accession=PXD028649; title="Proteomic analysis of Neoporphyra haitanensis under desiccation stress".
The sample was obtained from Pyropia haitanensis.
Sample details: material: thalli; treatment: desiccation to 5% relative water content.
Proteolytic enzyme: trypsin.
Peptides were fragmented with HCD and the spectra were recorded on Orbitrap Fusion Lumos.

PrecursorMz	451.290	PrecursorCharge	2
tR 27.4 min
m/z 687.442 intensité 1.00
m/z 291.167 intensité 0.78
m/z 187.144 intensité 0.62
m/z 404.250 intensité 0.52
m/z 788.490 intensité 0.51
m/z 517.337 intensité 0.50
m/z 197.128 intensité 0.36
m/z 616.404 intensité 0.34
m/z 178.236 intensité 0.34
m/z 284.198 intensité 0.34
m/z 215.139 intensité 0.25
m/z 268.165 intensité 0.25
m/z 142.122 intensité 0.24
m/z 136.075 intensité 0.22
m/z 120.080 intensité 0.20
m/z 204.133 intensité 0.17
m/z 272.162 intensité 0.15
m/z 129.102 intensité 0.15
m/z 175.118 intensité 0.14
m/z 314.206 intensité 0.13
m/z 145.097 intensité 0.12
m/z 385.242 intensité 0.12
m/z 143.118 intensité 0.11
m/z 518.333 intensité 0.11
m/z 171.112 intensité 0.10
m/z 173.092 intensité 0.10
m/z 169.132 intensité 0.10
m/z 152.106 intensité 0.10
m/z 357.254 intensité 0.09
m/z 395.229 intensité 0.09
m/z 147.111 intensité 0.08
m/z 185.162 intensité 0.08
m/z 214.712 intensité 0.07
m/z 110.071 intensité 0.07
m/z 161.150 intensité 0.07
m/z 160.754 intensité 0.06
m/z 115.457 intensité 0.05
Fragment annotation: y7 at 687.442, y3 at 291.167, a2 at 187.144, y4 at 404.250, y8 at 788.490, y5 at 517.337, b2-H2O at 197.128, y6 at 616.404, int AVL at 284.198, b2 at 215.139, b3-H2O at 268.165, y2 at 204.133, int TAV at 272.162, y1-H2O at 129.102, int LIS at 314.206, int TA-CO at 145.097, b4 at 385.242, int AV-CO at 143.118, int AV at 171.112, int TA at 173.092, y1 at 147.111
Ranking:
1. LTAVLISGK - almost certain, 99%
Chemical formula: C41H76N10O12 | Backbone bonds with an ion: 8 of 8 | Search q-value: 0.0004 | Protein match: Uncharacterized protein (I4F81_010554, A0ACC3CD92) | Residues: 5-13 | Measured neutral mass: 900.565 Da